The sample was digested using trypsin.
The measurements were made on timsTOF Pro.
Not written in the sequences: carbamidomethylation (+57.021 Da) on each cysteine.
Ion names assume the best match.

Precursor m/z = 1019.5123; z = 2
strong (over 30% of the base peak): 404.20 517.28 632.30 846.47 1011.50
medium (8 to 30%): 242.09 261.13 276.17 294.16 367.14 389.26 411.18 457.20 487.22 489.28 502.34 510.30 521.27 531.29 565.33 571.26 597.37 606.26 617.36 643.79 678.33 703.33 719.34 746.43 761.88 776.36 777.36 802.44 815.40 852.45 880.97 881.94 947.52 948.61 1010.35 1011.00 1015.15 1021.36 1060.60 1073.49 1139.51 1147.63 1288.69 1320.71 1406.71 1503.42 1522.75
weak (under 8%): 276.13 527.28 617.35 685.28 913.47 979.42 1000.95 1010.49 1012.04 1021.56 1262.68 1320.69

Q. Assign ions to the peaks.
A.
- y2, 276.17
- y3, 389.26
- y4, 502.34
- y5, 617.36
- y7, 846.47
- y8, 947.52
- y9, 1060.60
- y10, 1147.63
- y11, 1262.68
- y13, 1406.71
- y16^2, 881.94
- b2, 276.13
- b3, 404.20
- b4, 517.28
- b5, 632.30
- b6, 719.34
- b7, 776.36
- b10-18, 1073.49
- a4, 489.28
- precursor-18^2, 1010.49
- precursor-17^2, 1011.00

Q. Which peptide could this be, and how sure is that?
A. FQQIDSGN[Deamidated]SLTTQDIITR
Reliability: very strong

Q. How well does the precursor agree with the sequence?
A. Taking 1019.5080 as the calculated m/z, the error equals +4.2 ppm.

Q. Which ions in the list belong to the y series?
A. y2, y3, y4, y5, y7, y8, y9, y10, y11, y13 and y16.

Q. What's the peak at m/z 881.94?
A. That peak, m/z 881.94, is y16^2: the last 16 residues (QIDSGNSLTTQDIITR), charge 2+.